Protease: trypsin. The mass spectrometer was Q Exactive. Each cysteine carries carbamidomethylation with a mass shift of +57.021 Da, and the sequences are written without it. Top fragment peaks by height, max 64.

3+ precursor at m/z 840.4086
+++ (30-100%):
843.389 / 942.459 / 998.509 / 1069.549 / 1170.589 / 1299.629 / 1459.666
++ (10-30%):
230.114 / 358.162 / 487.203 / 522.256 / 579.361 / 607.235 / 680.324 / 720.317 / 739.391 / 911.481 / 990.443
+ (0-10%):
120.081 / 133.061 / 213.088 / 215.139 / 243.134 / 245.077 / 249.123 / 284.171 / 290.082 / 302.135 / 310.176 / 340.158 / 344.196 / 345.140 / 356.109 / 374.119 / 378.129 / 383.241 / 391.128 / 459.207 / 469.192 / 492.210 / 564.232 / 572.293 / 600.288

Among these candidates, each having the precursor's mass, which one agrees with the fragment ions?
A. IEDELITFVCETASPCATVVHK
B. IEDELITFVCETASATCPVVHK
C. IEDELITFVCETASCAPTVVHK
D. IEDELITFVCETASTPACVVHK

B
b and y ions with a match: 12 for A, 14 for B, 12 for C and 12 for D.

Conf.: 0.99
Peaks accounted for:
Imm-F: 120.08
a2: 215.14
int(ASA): 230.11
b2: 243.13
int(ED): 245.08
int(TF): 249.12
y2: 284.17
int(CE): 290.08
int(ETA): 302.14
int(EDE-H2O): 356.11
b3: 358.16
int(EDE): 374.12
y3: 383.24
int(CET): 391.13
a4: 459.21
b4-H2O: 469.19
b4: 487.20
a5: 572.29
y5: 579.36
b5: 600.29
y6: 739.39
y8: 911.48
y9: 998.51
y10: 1069.55
y11: 1170.59
y12: 1299.63
y13: 1459.67